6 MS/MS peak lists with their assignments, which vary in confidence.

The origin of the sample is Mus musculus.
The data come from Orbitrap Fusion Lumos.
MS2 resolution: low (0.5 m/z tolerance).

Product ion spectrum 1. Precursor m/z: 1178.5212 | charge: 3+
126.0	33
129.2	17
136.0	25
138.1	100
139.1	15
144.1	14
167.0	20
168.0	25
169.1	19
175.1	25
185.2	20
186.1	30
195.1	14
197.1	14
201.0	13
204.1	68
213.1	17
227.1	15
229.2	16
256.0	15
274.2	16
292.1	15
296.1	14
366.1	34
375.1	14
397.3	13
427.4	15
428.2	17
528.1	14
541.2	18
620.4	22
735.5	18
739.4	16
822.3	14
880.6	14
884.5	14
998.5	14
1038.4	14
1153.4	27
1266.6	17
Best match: not identified

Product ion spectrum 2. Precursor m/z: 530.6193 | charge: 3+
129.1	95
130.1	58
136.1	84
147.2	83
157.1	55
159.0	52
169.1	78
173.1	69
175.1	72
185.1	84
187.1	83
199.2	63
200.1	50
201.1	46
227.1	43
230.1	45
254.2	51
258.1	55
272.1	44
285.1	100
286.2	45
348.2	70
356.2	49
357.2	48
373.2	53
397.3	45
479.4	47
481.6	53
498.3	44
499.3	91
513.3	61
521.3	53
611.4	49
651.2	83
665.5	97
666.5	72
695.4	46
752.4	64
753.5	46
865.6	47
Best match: ASIGNIALSPS[Phospho]PVRK, probability 90%; alternatively ASIGNIALS[Phospho]PSPVRK, probability 10%
Mods: phosphorylation on S11 | Chemical formula: C66H117N20O23P
Explained peaks, assuming the first: 129.1 y1-H2O | 499.3 y4 | 147.2 y1 | 159.0 b2 | 498.3 parent-H3PO4^3+ | 272.1 b3

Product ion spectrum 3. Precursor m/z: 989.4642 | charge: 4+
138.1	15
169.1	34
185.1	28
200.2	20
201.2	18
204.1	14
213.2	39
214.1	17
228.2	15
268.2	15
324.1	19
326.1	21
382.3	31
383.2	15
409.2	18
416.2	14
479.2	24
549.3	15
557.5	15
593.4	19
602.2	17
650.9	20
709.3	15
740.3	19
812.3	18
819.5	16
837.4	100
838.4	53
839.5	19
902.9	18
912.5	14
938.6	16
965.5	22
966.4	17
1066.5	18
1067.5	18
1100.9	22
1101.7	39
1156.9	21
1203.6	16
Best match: not identified

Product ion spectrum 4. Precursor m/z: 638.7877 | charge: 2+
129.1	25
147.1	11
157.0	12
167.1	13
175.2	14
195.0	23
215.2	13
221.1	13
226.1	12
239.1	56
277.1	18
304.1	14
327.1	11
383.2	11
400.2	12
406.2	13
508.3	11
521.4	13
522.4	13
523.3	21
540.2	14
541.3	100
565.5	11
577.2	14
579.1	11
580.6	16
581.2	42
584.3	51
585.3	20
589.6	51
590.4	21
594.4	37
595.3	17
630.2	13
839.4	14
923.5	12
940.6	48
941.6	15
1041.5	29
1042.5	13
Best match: HTTSVS[Phospho]PSPAGR, probability 90%; alternatively HTTS[Phospho]VSPSPAGR, probability 5%
Mods: phosphorylation on S6 | Chemical formula: C49H82N17O21P
Explained peaks, assuming the first: 239.1 b2 | 584.3 y6 | 589.6 parent-H3PO4^2+ | 940.6 y10-H3PO4 | 1041.5 y11-H3PO4 | 523.3 b10^2+ | 585.3 y6 13C | 941.6 y10-H3PO4 13C | 839.4 y9-H3PO4 | 175.2 y1 | 221.1 b2-H2O | 521.4 y11-H3PO4^2+ | 1042.5 y11-H3PO4 13C | 215.2 y2-NH3 | 400.2 y4 | 157.0 y1-H2O | 508.3 b5-H2O | 327.1 y7-H3PO4^2+ | 383.2 y4-NH3

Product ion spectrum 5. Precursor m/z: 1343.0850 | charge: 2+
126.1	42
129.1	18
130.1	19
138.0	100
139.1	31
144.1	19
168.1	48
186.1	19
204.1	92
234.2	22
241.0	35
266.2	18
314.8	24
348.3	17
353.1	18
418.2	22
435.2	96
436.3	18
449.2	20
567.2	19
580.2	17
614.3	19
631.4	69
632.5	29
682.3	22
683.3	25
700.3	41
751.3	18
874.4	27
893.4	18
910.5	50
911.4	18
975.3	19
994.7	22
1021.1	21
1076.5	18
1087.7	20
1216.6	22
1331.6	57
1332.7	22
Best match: no reliable match

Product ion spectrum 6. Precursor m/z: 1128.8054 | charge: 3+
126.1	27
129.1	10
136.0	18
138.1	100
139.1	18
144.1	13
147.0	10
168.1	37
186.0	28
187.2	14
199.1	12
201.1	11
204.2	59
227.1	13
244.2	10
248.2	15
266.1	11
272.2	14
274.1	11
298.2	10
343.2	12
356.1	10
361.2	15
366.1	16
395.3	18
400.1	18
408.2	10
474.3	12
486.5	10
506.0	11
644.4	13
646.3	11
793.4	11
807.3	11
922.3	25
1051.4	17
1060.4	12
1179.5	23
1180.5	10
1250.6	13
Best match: not identified